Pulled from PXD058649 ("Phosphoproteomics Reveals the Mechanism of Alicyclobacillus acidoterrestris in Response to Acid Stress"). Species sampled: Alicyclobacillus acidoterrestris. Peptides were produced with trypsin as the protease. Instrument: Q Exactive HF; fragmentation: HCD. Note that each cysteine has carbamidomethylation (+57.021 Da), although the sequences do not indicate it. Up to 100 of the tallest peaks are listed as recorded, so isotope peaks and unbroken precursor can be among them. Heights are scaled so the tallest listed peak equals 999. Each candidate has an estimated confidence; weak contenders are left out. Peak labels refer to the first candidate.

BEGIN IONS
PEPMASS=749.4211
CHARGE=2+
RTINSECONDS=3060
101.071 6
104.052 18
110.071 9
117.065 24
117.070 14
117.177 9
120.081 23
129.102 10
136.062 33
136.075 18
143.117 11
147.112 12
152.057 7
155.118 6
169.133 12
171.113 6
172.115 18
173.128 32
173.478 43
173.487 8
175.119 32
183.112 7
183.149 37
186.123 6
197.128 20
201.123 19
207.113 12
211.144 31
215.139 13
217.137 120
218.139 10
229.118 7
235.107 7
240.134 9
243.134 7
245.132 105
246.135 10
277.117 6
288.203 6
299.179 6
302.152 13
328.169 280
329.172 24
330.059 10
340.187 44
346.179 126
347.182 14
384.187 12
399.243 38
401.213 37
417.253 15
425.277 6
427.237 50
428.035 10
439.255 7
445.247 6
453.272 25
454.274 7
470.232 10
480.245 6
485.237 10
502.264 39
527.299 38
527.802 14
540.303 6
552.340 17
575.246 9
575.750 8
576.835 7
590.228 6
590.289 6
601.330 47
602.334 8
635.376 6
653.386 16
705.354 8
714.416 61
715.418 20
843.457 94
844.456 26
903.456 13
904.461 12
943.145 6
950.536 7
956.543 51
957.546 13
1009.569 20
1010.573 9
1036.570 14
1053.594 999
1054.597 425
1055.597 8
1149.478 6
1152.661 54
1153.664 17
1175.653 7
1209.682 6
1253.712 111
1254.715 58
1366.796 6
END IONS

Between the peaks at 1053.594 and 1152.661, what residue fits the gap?
Subtraction gives 99.067, which matches the residue mass of valine (V) (99.068).

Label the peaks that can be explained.
ion	m/z
y1	175.119
y3	401.213
y4	502.264
y5	601.330
y6	714.416
y7	843.457
y8	956.543
y9	1053.594
y9^2	527.299
y10	1152.661
y10^2	576.835
y11	1253.712
y12	1366.796
b2	245.132
b3	346.179
b4	445.247
y3-NH3	384.187
y4-NH3	485.237
y9-NH3	1036.570
b3-H2O	328.169
b4-H2O	427.237
a2	217.137
a4	417.253
int(VP-CO)	169.133
int(TV-CO)	173.128
int(TV-H2O)	183.112
int(PL-CO)	183.149
int(VP)	197.128
int(TV)	201.123
int(PL)	211.144
int(LT)	215.139
int(LE)	243.134
int(PLE)	340.187
int(VPLE)	439.255
int(PLEI)	453.272
int(PLEIV)	552.340
int(PLEIVT)	653.386
M immonium	104.052
a2 M+1	218.139
b2 M+1	246.135
b3-H2O M+1	329.172
b3 M+1	347.182
int(PLEI) M+1	454.274
y9^2 M+1	527.802
y5 M+1	602.334
y6 M+1	715.418
y7 M+1	844.456
y8 M+1	957.546
y9 M+1	1054.597
y9 M+2	1055.597
y10 M+1	1153.664
y11 M+1	1254.715

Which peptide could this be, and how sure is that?
MLTVPLEIVTPER (99%)